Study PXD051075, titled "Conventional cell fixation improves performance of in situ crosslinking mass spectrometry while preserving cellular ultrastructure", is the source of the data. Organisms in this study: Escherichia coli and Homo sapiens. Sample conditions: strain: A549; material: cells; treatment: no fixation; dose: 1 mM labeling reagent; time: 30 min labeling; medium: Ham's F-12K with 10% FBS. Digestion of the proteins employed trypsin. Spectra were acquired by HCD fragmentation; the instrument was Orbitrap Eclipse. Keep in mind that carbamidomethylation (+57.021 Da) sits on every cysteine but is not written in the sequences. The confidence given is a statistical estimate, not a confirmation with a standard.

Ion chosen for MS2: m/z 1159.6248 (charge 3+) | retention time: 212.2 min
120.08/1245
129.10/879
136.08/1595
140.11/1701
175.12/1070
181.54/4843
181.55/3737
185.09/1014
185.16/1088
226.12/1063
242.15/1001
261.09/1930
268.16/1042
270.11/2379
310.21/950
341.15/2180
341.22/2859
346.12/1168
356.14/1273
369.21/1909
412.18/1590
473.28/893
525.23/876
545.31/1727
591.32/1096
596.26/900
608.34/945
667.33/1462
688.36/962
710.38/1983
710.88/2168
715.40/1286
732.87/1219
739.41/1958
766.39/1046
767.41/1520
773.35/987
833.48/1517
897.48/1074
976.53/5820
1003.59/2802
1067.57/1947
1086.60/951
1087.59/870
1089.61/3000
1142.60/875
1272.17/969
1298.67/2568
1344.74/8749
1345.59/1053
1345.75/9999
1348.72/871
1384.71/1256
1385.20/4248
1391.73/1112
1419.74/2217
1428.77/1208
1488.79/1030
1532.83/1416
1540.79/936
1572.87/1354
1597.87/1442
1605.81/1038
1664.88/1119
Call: GIVK[+56.0262]HLEGLSEEAIMELNLPTGIPIVYELDK
Estimated probability: 40%
Not ruled out: none close
Precursor neutral mass: 3475.853 Da
Ion assignments: 667.33 is y_5; 766.39 is y_6; 976.53 is y_8; 1089.61 is y_9; 545.31 is y_9^2+; 1344.74 is y_12; 833.48 is b_7; 1003.59 is b_9; 1348.72 is b_12; 1419.74 is b_13; 710.38 is b_13^2+; 1532.83 is b_14; 129.10 is y_1-18; 268.16 is int. GIP; 310.21 is int. PIV; 341.22 is int. LNL; 346.12 is int. SEE; 369.21 is int. LPTG; 473.28 is int. PIVY; 715.40 is int. PIVYEL; 136.08 is Y immonium; 710.88 is b_13^2+ iso1; 1345.75 is y_12 iso1